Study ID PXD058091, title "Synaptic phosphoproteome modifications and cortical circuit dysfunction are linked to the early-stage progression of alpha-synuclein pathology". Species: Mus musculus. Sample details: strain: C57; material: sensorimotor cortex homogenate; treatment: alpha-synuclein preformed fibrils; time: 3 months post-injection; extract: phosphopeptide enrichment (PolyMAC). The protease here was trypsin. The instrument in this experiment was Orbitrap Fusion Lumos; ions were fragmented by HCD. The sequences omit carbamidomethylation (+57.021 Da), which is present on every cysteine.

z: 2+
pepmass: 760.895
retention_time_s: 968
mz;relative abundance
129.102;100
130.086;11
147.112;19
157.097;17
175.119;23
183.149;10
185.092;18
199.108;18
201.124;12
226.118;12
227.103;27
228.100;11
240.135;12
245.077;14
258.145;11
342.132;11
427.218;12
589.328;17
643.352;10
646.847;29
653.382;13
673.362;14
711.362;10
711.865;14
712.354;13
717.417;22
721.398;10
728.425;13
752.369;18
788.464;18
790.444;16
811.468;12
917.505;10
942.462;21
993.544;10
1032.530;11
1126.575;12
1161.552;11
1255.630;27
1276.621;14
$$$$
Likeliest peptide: HKEAIGPDGEVVNR (strong, 90%)
Mods: none
Calculated mass: 1519.7743 Da
Intensity explained: 14%
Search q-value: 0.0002
Residues the ladder does not order: H1-K2, A4-I5, G6-D8, G9-N13
Ions assigned:
- y1, 175.119
- y6, 673.362
- y9, 942.462
- y11, 1126.575
- y12, 1255.630